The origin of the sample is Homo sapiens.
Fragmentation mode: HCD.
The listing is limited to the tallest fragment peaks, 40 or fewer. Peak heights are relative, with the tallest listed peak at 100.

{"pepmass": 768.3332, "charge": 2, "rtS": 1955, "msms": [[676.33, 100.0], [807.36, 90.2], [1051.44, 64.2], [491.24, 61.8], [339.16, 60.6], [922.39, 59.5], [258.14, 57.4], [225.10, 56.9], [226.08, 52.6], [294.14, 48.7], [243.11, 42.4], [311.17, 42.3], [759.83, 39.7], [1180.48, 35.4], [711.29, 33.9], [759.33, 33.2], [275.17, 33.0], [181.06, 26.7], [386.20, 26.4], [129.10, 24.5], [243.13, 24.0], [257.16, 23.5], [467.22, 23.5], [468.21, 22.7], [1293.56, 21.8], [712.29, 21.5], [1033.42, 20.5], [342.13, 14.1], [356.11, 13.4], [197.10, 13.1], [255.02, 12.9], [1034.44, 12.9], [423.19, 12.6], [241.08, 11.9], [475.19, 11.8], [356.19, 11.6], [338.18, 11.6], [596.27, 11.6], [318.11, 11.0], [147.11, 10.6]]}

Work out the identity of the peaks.
| m/z | ion |
|---|---|
| 147.11 | y1 +K |
| 275.17 | y2 +Q |
| 491.24 | y4 +SE |
| 676.33 | y6 +GQ |
| 807.36 | y7 +M |
| 922.39 | y8 +D |
| 1051.44 | y9 +E |
| 1180.48 | y10 +E |
| 1293.56 | y11 +L |
| 243.11 | b2 +QN |
| 356.19 | b3 +L |
| 129.10 | y1-H2O |
| 257.16 | y2-H2O |
| 258.14 | y2-NH3 |
| 386.20 | y3-H2O |
| 1033.42 | y9-H2O |
| 225.10 | b2-H2O |
| 226.08 | b2-NH3 |
| 338.18 | b3-H2O |
| 339.16 | b3-NH3 |
| 467.22 | b4-H2O |
| 468.21 | b4-NH3 |
| 596.27 | b5-H2O |
| 711.29 | b6-H2O |
| 759.33 | prec-H2O^2 |
| 759.83 | prec-NH3^2 |
| 243.13 | LE internal |

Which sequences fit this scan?
* QNLEEDMGQSEQK (confidence 0.99)